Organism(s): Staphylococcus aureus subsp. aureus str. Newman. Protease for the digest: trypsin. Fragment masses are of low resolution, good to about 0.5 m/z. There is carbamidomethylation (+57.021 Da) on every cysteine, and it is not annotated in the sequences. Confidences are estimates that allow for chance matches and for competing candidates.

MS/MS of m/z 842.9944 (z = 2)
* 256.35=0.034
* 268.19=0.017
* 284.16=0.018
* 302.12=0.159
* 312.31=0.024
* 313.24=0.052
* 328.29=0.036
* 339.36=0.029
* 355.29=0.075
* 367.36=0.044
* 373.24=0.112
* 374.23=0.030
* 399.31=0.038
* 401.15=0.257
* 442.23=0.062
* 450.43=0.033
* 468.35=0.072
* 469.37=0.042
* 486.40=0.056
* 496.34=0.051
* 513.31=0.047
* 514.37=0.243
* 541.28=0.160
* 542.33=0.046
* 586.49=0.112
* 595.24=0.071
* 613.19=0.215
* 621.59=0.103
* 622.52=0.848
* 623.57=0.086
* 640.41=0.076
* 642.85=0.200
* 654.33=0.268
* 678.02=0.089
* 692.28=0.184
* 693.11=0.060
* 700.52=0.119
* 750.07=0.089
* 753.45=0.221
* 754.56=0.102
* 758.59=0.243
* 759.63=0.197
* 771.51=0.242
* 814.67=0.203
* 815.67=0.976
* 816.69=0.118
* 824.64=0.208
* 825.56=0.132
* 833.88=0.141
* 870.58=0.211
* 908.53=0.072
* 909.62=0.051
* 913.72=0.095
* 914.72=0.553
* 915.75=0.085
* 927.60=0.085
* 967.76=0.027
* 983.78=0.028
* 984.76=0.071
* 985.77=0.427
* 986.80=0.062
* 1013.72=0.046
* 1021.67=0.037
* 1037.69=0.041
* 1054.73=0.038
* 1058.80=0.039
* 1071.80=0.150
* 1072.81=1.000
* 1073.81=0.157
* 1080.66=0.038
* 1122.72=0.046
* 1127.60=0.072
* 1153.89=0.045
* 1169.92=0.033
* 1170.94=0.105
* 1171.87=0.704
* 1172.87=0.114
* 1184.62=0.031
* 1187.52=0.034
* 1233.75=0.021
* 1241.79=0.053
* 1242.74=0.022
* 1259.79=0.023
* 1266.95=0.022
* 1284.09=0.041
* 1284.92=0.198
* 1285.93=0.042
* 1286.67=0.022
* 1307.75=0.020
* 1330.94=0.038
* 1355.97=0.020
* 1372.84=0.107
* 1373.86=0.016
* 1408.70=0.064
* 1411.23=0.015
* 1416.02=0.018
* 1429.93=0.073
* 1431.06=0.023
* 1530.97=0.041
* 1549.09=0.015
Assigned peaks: 256.35 -> y2 +TK(+8.01), 355.29 -> y3 +V, 468.35 -> y4 +L, 622.52 -> y6 +PG, 758.59 -> y7 +K(+8.01), 815.67 -> y8 +G, 914.72 -> y9 +V, 985.77 -> y10 +A, 1072.81 -> y11 +S, 1171.87 -> y12 +V, 586.49 -> y12^2, 1284.92 -> y13 +I, 750.07 -> y15^2 +DV, 302.12 -> b3 +DAD, 401.15 -> b4 +V, 514.37 -> b5 +I, 700.52 -> b7 +VS, 771.51 -> b8 +A, 870.58 -> b9 +V, 927.60 -> b10 +G, 1330.94 -> b14, 1429.93 -> b15 +V, 1530.97 -> b16 +T, 450.43 -> y4-H2O, 967.76 -> y10-H2O, 1054.73 -> y11-H2O, 1153.89 -> y12-H2O, 1266.95 -> y13-H2O, 284.16 -> b3-H2O, 496.34 -> b5-H2O, 753.45 -> b8-H2O, 373.24 -> a4, 486.40 -> a5, 623.57 -> y6 13C, 754.56 -> b8-H2O 13C, 816.69 -> y8 13C, 915.75 -> y9 13C, 986.80 -> y10 13C, 1073.81 -> y11 13C, 1172.87 -> y12 13C, 1285.93 -> y13 13C, 1431.06 -> b15 13C
Candidates, best first:
1. DADVIVSAVGK(+8.01)PGLVTK(+8.01) (high, 99%)
Modified residues: a heavy SILAC label on K11 and a heavy SILAC label on K17; Formula: C62[13C]12H129N15[15N]4O24; Theoretical neutral mass: 1683.9742 Da; Backbone bonds with an ion: 14 of 16; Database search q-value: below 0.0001; Protein match: Bifunctional protein FolD (folD, A6QFS2); Location: 201-217; Measured neutral mass: 1683.974 Da